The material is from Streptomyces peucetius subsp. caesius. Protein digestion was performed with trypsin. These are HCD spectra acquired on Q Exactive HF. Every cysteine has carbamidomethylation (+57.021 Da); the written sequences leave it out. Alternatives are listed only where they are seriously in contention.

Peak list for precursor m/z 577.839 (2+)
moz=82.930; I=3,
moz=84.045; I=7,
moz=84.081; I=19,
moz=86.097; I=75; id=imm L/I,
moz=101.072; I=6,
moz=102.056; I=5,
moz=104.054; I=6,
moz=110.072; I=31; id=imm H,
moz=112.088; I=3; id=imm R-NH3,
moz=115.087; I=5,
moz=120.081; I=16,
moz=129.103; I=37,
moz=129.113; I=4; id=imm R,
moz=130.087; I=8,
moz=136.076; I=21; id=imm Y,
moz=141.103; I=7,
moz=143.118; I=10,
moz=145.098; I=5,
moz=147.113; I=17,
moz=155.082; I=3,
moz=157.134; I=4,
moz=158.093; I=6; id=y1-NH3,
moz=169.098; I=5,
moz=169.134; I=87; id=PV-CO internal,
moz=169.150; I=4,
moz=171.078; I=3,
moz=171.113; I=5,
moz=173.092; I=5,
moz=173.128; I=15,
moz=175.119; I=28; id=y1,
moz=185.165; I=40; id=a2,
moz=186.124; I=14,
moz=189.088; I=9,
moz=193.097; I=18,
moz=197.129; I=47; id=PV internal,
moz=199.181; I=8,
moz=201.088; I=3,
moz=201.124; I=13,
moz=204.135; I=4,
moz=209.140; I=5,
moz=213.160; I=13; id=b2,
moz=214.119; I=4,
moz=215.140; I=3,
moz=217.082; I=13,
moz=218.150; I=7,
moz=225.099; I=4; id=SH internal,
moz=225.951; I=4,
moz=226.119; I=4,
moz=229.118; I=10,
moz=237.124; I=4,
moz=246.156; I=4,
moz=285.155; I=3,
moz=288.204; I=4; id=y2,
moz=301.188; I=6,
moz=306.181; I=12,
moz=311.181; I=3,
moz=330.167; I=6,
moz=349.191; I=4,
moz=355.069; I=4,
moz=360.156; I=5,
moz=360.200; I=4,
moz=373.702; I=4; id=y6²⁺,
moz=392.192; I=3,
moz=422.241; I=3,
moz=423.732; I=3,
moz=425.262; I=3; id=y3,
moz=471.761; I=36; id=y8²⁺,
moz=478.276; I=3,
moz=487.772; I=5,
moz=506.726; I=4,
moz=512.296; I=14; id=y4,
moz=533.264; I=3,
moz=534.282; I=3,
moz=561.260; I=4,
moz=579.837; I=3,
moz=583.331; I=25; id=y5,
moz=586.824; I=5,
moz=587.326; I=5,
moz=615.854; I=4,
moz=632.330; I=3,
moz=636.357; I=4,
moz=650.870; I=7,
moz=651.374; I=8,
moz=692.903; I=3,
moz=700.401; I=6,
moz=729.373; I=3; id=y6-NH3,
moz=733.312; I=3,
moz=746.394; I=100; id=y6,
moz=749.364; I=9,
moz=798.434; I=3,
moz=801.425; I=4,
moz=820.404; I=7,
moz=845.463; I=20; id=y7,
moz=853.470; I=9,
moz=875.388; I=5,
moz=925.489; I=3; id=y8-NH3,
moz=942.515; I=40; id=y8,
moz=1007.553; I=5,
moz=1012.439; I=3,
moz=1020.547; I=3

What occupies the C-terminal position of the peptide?
Residue: arginine (R).

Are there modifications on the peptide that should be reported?
Modifications to report: none.

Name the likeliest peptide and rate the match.
VIPVYASHLR
Probability correct: 99%
Runners-up: nothing close

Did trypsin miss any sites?
No missed cleavages.